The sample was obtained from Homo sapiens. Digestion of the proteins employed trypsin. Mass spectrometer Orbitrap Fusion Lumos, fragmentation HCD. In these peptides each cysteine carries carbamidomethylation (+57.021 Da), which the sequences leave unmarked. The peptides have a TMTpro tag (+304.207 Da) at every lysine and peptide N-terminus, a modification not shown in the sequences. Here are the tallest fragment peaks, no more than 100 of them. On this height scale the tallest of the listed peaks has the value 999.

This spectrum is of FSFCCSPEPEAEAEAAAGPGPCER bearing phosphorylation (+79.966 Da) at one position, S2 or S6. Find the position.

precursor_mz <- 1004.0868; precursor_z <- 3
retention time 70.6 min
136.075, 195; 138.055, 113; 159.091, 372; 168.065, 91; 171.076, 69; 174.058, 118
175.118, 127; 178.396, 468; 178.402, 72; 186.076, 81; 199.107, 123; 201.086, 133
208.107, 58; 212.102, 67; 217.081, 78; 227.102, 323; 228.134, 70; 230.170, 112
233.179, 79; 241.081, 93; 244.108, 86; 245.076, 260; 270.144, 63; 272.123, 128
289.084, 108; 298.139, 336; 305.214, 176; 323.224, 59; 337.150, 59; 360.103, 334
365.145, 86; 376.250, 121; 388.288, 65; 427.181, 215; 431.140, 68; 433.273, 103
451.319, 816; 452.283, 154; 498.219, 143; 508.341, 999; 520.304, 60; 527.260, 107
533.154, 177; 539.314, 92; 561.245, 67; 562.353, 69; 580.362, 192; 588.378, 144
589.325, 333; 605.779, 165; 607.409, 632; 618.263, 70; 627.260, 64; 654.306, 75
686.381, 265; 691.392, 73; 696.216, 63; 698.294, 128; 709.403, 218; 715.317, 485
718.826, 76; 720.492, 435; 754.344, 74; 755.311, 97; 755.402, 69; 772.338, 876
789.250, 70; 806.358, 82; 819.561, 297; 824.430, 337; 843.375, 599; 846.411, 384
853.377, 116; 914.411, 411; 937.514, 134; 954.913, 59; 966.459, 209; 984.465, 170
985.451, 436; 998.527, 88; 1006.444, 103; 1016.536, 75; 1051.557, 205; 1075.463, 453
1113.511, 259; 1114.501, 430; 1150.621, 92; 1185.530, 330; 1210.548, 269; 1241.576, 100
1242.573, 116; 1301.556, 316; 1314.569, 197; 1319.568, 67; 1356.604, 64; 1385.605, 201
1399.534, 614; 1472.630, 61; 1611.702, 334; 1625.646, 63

The peptide is FSFCCS(+79.97)PEPEAEAEAAAGPGPCER; the site is S6. There is a fit between b(3) at 686.381, b(4) at 846.411 and b(5) at 1006.444 and S6, and none between b(3) at 686.381, b(4) at 846.411 and b(5) at 1006.444 and S2.

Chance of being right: 0.99
Ions assigned: y(1) 175.118; int. GPG 212.102; y(4)-H2O++ 272.123; int. PEA 298.139; intact tag 305.214; int. EPEA 427.181; b(1) 452.283; int. PEAEA 498.219; b(2) 539.314; y(4) 561.245; y(5) 618.263; int. PEAEAE 627.260; b(3) 686.381; y(6)-NH3 698.294; y(6) 715.317; y(7)-NH3 755.311; y(7) 772.338; y(16)++ 806.358; y(8) 843.375; b(4) 846.411; y(9) 914.411; y(10) 985.451; b(5) 1006.444; b(6)-H3PO4 1075.463; y(11) 1114.501; y(12) 1185.530; b(8)-H3PO4 1301.556; y(13) 1314.569; y(14) 1385.605; b(8) 1399.534; y(16) 1611.702